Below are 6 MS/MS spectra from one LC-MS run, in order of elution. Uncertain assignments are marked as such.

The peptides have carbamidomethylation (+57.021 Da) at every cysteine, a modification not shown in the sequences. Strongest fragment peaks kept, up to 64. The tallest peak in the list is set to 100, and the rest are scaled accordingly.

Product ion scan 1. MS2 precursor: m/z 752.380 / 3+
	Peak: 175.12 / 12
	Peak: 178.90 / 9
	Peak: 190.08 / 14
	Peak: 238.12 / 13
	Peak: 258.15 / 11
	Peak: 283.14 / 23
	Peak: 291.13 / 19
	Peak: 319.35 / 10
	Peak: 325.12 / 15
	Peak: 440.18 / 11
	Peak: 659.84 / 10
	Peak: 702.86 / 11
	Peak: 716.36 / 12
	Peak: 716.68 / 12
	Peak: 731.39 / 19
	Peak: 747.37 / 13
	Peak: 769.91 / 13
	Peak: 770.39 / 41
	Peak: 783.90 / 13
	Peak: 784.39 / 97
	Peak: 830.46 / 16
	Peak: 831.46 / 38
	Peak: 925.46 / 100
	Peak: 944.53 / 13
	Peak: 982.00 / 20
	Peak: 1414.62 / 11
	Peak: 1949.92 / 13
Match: not identified

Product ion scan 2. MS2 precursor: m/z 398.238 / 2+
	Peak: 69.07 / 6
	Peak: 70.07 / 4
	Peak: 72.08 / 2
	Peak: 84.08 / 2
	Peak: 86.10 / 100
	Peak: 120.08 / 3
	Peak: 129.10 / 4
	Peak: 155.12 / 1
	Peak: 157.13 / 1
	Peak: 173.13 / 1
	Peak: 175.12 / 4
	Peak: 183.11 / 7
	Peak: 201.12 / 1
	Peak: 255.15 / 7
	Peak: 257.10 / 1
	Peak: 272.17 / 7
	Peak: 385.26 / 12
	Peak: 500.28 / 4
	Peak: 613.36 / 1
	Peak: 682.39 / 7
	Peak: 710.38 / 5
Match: EPALIPR
Est. probability: 45%
Also possible: something else (55%)
Peaks accounted for: 70.07 -> Imm-P, 86.10 -> Imm-L/I, 175.12 -> y1, 255.15 -> y2-NH3, 272.17 -> y2, 385.26 -> y3

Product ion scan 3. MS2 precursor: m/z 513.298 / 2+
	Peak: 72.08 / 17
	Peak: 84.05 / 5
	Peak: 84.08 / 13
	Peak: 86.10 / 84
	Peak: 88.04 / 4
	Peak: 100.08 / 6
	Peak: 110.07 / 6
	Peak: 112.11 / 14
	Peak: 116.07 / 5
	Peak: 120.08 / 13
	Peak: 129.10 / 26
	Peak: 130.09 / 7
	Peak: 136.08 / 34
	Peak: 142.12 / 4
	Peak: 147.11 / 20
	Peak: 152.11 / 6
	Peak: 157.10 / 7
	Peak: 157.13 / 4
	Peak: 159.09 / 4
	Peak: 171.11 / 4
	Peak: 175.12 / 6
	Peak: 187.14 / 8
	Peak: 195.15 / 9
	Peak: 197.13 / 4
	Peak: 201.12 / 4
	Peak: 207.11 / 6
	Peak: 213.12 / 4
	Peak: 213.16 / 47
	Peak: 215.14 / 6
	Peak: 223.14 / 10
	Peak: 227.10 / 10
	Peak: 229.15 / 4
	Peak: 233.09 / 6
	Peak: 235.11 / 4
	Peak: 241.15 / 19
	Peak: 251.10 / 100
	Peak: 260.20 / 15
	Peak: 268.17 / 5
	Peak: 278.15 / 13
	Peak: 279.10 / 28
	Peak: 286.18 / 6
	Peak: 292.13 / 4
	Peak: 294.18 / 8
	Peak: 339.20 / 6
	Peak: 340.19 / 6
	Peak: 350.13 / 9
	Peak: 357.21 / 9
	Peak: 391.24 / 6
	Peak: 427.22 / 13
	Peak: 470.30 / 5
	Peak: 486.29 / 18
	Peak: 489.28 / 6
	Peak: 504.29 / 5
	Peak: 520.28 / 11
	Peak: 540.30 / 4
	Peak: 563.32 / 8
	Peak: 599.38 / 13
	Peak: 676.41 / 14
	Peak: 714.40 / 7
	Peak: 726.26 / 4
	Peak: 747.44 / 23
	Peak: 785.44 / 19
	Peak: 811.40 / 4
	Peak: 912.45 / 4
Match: none found

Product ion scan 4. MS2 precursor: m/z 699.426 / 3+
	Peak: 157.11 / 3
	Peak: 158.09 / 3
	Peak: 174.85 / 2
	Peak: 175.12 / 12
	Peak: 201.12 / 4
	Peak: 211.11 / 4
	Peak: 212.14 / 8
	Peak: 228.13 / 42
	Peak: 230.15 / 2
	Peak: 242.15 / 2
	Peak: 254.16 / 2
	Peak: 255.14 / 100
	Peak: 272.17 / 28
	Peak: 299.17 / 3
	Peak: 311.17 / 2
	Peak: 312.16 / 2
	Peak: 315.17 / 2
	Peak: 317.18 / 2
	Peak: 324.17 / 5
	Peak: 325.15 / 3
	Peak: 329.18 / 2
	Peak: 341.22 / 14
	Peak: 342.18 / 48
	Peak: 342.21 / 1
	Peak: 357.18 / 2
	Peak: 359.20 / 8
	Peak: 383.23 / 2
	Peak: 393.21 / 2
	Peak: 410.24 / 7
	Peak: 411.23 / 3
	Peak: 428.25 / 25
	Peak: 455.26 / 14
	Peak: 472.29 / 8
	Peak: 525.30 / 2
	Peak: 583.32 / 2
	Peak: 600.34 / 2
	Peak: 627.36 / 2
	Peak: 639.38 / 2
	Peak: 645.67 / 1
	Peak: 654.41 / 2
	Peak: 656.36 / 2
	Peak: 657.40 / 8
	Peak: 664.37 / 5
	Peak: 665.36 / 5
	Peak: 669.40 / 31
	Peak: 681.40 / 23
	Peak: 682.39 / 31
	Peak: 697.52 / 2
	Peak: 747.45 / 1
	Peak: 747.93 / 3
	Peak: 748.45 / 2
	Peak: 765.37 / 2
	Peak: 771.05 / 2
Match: no reliable match

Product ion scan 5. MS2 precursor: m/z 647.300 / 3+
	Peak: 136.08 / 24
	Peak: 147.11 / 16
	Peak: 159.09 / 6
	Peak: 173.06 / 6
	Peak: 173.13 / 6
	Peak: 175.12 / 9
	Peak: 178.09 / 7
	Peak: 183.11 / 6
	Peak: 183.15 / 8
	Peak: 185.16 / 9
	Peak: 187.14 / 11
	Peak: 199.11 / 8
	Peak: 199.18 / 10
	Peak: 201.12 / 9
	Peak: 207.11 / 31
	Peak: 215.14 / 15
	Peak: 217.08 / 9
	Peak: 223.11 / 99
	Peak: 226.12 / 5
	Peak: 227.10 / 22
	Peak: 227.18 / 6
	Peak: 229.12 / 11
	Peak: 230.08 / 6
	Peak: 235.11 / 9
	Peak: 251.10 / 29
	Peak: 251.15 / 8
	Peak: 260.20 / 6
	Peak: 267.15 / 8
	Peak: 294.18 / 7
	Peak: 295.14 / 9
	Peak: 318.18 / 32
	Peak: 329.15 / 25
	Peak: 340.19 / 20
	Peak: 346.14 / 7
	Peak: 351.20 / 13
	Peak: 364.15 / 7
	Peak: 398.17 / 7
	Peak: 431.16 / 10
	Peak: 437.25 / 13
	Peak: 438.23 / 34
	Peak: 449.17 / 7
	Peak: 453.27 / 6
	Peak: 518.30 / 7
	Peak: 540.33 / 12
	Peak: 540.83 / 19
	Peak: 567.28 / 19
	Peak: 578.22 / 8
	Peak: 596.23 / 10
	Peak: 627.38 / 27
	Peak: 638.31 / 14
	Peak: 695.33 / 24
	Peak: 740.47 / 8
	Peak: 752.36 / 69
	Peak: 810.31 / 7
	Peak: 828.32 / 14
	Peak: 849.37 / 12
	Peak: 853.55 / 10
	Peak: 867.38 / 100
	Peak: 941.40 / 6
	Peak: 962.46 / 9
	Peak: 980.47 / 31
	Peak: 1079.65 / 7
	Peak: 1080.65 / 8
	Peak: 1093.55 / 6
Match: unassigned

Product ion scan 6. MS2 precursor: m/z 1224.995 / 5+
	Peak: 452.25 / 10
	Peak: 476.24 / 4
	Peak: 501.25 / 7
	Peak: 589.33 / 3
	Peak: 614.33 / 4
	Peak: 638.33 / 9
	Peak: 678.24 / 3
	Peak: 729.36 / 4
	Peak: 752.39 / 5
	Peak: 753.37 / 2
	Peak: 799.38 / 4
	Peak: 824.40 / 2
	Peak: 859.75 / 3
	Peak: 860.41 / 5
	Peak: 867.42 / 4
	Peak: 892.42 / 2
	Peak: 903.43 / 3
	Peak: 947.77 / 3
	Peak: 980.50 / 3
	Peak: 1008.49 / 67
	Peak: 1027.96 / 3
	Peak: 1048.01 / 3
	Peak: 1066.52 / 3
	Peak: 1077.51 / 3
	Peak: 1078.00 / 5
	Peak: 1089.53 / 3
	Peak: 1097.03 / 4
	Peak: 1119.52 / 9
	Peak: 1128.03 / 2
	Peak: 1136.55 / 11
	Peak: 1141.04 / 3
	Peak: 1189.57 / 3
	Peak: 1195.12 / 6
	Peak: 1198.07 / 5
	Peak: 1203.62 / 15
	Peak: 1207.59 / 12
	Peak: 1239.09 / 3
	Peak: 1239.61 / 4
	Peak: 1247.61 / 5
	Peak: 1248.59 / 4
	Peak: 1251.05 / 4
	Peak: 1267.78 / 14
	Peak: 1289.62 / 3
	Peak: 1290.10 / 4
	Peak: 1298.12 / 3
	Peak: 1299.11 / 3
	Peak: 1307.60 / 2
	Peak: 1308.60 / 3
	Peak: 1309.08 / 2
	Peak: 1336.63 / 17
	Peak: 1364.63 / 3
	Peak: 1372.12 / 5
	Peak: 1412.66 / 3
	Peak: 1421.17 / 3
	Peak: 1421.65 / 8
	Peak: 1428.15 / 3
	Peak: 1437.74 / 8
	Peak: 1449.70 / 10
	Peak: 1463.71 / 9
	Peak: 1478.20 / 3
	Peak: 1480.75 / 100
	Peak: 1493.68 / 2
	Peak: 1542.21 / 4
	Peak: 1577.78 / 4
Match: unknown

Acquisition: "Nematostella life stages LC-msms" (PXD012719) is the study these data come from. Sampled organism(s): Nematostella vectensis. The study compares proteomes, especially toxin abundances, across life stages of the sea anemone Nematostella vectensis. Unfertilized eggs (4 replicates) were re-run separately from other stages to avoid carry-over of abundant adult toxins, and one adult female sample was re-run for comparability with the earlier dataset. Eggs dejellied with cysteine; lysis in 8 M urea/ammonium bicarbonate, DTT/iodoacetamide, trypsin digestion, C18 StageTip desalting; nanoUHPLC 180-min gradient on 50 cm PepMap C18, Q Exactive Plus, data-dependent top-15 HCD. Cleaved with trypsin. Fragmented by HCD.